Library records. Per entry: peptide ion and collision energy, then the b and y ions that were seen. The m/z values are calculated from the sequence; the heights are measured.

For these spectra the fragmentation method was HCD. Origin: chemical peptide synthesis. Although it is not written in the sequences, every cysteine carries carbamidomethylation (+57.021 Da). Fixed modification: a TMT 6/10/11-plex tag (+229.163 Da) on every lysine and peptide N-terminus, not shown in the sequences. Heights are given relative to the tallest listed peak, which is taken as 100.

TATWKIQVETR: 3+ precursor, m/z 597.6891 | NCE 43
175.119	56	y1+
276.167	100	y2+
331.218	23	b1+
402.255	25	b2+
405.209	6	y3+
503.303	27	b3+
504.278	9	y4+
523.824	62	b5++
551.843	3	y7++
580.366	26	b6++
632.336	11	y5+
644.395	38	b7++
689.382	9	b4+
693.929	5	b8++
695.406	5	y9++
730.925	6	y10++
745.420	15	y6+
758.450	11	b9++
808.974	5	b10++
1102.678	3	y7+
1288.757	2	y8+

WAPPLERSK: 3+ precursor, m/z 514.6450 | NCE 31
310.208	43	y3++
376.276	43	y1+
416.250	29	b1+
463.308	43	y2+
487.287	100	b2+
528.324	86	y7++
540.314	29	b7++
563.843	71	y8++
794.476	14	b5+
923.519	14	b6+

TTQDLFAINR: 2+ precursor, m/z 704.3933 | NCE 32
175.119	42	y1+
289.162	9	y2+
331.218	25	b1+
402.246	6	y3+
432.266	10	b2+
473.283	10	y4+
560.324	9	b3+
620.352	10	y5+
675.351	100	b4+
733.436	91	y6+
788.435	39	b5+
848.462	13	y7+
935.504	34	b6+
976.521	12	y8+
1006.541	53	b7+
1077.569	33	y9+
1119.625	19	b8+
1233.668	21	b9+

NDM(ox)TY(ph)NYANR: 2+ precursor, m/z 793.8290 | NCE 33
175.119	52	y1+
289.162	19	y2+
344.213	25	b1+
360.199	15	y3+
459.240	100	b2+
523.262	9	y4+
606.275	6	b3+
637.305	7	y5+
707.323	4	b4+
880.335	23	y6+
950.353	2	b5+
981.383	8	y7+
1064.396	30	b6+
1128.418	10	y8+
1227.459	7	b7+
1298.496	4	b8+
1412.539	5	b9+

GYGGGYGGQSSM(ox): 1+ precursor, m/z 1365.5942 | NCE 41
166.053	6	y1+
287.192	93	b1+
340.117	4	y3+
450.255	53	b2+
507.276	49	b3+
564.298	62	b4+
621.319	100	b5+
784.383	44	b6+
841.404	49	b7+
898.426	41	b8+
1026.484	33	b9+
1113.516	8	b10+